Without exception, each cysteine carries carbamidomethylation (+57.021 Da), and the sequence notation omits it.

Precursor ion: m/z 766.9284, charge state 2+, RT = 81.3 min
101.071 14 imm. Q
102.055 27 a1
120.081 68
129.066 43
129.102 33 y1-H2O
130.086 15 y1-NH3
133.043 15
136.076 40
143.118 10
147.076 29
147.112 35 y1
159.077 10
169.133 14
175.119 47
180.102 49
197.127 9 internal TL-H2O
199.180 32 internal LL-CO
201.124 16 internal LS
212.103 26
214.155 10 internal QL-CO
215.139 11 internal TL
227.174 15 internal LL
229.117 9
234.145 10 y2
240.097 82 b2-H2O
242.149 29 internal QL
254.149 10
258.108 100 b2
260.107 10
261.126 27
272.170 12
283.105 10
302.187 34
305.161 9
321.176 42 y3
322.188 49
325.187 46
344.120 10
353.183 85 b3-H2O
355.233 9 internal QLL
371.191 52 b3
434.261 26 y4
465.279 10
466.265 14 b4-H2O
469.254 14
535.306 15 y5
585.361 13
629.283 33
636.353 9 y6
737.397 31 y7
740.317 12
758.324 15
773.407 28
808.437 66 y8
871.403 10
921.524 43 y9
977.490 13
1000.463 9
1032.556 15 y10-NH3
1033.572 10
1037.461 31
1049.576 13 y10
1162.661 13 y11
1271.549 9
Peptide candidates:
1. EQLLQIATTTLSSK - high, 99%
Molecular formula: C66H117N17O24
Calculated mass: 1531.8457 Da
Precursor mass error: -2.3 ppm
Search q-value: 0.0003
From protein: CCT-beta (PTTT1_LOCUS20717, A0A8J9S5J9)
Protein positions: 137-150
Precursor neutral mass: 1531.842 Da

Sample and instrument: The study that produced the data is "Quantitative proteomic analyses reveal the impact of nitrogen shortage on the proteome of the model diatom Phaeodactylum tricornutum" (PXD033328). Sample organism: Phaeodactylum tricornutum. The study provides a reference proteome of the model diatom Phaeodactylum tricornutum under nitrogen shortage. Cells were grown for 7 days in triplicate flasks in nitrogen-rich (10N10P) or nitrate-free (00N10P) artificial seawater medium, and proteomes were compared by label-free quantitative proteomics. Experimental condition: strain: Pt1 CCMP2561; material: cells; time: 7 days. Proteolytic enzyme: trypsin. Mass spectrometer: Q Exactive HF. Fragmentation method: HCD.